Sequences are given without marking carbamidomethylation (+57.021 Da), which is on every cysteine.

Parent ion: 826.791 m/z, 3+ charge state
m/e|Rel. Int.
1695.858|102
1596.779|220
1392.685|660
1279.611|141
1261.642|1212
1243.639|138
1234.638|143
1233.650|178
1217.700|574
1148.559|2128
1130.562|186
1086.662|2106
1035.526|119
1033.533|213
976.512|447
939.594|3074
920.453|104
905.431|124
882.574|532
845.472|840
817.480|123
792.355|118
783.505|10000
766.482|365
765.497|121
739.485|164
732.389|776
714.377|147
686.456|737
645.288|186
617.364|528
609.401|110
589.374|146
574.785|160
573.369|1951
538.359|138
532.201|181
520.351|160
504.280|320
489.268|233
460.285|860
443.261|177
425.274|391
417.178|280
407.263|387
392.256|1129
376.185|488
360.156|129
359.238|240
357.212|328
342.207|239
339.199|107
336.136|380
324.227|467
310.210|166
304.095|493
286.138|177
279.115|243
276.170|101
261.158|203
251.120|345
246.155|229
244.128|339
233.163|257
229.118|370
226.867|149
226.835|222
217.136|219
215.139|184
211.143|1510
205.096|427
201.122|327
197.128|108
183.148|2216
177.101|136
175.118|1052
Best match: KDLFLDLMGDLMFGVPIITLAR [high]
Modifications: none; Formula: C115H188N26O30S2; Monoisotopic mass: 2477.3426 Da; Intensity explained: 93%; Cleavages seen: 20 of 21; From protein: Carboxylic ester hydrolase (LOC100050685, A0A9L0SFT5); Protein's organism: Equus caballus; Order not shown by the fragments: K1-D2
Peak assignments: {"175.118": "y1", "177.101": "internal FG-CO", "183.148": "internal PI-CO", "197.128": "internal VP", "201.122": "internal DL-CO", "205.096": "internal FG", "211.143": "internal PI", "215.139": "internal IT", "229.118": "internal DL", "233.163": "internal LF-CO", "244.128": "b2", "246.155": "y2", "251.120": "internal MF-CO", "261.158": "internal LF", "279.115": "internal MF", "286.138": "internal GDL", "304.095": "internal MGD", "310.210": "internal VPI", "324.227": "internal PII", "336.136": "internal MFG", "339.199": "b3-H2O", "357.212": "b3", "359.238": "y3", "360.156": "internal DLM", "376.185": "internal DLF", "392.256": "y7++", "417.178": "internal DLMG", "425.274": "internal PIIT", "443.261": "y4-NH3", "460.285": "y4", "489.268": "internal DLFL", "504.280": "b4", "538.359": "internal PIITL", "573.369": "y5", "574.785": "b10++", "617.364": "b5", "686.456": "y6", "714.377": "b6-H2O", "732.389": "b6", "765.497": "y7-H2O", "766.482": "y7-NH3", "783.505": "y7", "817.480": "a7", "845.472": "b7", "882.574": "y8", "939.594": "y9", "976.512": "b8", "1033.533": "b9", "1086.662": "y10", "1148.559": "b10", "1217.700": "y11", "1233.650": "a11", "1243.639": "b11-H2O", "1261.642": "b11", "1392.685": "b12", "1596.779": "b14"}

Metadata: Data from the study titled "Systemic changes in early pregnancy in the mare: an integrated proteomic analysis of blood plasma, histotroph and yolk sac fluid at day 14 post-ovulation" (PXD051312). Sample organism: Equus caballus. Conditions of this sample: health: non-pregnant; time: day 14 post-ovulation. Proteins were digested with trypsin. Precursor fragmentation: HCD.